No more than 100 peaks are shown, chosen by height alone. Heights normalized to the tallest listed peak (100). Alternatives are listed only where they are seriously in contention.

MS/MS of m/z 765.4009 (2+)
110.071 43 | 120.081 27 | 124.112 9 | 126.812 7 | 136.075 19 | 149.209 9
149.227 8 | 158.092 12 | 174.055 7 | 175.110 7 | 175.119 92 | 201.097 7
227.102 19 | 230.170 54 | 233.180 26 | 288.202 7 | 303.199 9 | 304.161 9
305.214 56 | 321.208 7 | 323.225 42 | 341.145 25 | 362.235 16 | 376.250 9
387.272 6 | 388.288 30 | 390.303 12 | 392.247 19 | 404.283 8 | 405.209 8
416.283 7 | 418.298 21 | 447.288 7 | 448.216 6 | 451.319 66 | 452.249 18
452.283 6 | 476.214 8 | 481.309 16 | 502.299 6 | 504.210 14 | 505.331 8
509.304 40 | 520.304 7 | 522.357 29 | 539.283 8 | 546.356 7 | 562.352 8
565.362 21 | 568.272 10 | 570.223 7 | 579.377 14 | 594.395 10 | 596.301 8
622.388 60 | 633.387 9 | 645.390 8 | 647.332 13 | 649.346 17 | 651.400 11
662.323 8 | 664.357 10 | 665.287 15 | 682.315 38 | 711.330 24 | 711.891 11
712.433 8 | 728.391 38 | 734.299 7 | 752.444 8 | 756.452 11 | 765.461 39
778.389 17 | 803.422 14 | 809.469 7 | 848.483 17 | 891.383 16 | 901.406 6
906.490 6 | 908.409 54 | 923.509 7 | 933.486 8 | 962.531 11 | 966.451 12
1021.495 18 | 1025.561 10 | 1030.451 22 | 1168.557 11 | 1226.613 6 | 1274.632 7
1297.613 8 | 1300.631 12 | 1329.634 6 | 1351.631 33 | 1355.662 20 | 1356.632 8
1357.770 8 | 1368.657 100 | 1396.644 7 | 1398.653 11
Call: (tmtpro)-GFLPENYTER (prob. 99%)
Formula: C63[13C]7H105N15[15N]2O21; Monoisotopic mass: 1528.7846 Da; Explained intensity: 34%; Species: Mus musculus
Peak identities: 120.08 F immonium, 136.08 Y immonium, 158.09 y1-NH3, 175.12 y1, 304.16 y2, 305.21 tag ion, 341.15 int PEN, 362.24 b1, 405.21 y3, 481.31 a2, 504.21 int PENY, 509.30 b2, 568.27 y4, 594.40 a3, 622.39 b3, 665.29 y5-NH3, 682.32 y5, 734.30 int PENYTE, 848.48 b5, 891.38 y7-NH3, 908.41 y7, 962.53 b6, 1021.50 y8, 1168.56 y9

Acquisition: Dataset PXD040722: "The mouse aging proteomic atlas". Sample source (organism): Mus musculus. Recorded for this sample: strain: C57BL/6J; genotype: wild type; mixed in run: ages 6, 15, 24 and 30 months. enzyme=trypsin. The instrument used was Orbitrap Fusion Lumos.